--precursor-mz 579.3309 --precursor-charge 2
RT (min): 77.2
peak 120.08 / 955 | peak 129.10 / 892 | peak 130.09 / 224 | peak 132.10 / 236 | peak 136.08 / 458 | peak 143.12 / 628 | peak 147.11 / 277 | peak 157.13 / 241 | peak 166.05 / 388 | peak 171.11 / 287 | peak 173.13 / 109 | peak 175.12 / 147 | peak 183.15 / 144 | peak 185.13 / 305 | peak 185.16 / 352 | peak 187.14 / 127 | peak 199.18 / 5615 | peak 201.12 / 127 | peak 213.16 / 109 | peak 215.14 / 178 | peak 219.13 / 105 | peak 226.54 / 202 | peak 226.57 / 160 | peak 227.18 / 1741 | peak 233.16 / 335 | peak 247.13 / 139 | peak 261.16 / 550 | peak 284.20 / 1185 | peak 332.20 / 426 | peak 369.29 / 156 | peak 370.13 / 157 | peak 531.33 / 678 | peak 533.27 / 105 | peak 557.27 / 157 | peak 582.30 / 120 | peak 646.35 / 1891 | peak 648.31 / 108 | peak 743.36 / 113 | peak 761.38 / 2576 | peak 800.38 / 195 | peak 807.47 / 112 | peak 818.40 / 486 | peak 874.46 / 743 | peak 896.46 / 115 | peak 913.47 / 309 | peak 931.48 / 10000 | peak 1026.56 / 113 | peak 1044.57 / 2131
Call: ILGIDDRVGSL
Reliability: 99%
Modified residues: none
Formula: C50H88N14O17
Calculated mass: 1156.6452 Da
Explained intensity: 77%
Bond coverage: 8 of 10
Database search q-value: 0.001
Source protein: Amidohydrolase, imidazolonepropionase (Ferpe_0662, H9UB97)
Position in protein: 339-349
Organism: Fervidobacterium pennivorans
Observed mass: 1156.647 Da
Stretches of unproven order: R7-G9
Peak identities:
132.10	y1
143.12	internal LG-CO
171.11	internal LG
199.18	a2
201.12	y2-H2O
219.13	y2
227.18	b2
284.20	b3
531.33	y5
646.35	y6
743.36	y7-H2O
761.38	y7
874.46	y8
913.47	y9-H2O
931.48	y9
1026.56	b10
1044.57	y10

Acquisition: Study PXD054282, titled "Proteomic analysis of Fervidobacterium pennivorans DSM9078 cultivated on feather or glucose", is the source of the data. Derived from Fervidobacterium pennivorans DSM 9078. Sample details: strain: DSM 9078; genome: CP003260. The digesting enzyme was trypsin. Spectra from Orbitrap Exploris 480.